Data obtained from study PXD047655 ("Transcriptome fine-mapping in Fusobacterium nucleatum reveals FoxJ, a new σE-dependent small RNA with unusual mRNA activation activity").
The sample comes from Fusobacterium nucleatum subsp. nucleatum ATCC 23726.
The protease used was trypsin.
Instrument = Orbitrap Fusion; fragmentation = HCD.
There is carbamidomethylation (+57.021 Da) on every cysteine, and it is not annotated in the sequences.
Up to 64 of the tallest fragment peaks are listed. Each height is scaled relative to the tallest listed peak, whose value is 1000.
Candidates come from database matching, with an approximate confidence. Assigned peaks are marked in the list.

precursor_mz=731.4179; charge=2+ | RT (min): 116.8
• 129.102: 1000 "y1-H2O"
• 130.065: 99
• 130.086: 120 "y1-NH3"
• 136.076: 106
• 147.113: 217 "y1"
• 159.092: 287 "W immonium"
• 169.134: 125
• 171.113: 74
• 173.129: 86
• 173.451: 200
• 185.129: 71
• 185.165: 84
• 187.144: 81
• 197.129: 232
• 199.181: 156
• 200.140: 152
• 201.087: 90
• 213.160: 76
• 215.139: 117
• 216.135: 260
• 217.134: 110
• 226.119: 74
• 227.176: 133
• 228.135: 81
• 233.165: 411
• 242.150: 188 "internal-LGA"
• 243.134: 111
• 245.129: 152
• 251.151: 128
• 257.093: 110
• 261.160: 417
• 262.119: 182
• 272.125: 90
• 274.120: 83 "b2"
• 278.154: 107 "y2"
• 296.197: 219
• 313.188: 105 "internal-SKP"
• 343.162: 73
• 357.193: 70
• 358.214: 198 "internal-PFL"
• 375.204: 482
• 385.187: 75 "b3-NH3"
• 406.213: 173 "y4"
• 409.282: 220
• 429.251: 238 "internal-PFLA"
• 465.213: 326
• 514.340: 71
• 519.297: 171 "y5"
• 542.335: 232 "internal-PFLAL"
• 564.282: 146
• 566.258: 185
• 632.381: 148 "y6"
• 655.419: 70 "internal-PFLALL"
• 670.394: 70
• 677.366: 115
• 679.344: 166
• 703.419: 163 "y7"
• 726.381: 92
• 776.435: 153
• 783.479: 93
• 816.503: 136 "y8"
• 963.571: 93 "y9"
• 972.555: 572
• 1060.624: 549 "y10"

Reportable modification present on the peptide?
Negative.

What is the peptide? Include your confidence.
1. WSKPFLALLGAMK (0.99)
Likely co-fragmented peptide: LFNLPVVLVCGTK [z=2] - b2 (261.160) | b3 (375.204) | y4 (465.213) | y5 (564.282) | y6 (677.366) | y7 (776.435) | b7 (783.479) | y9 (972.555)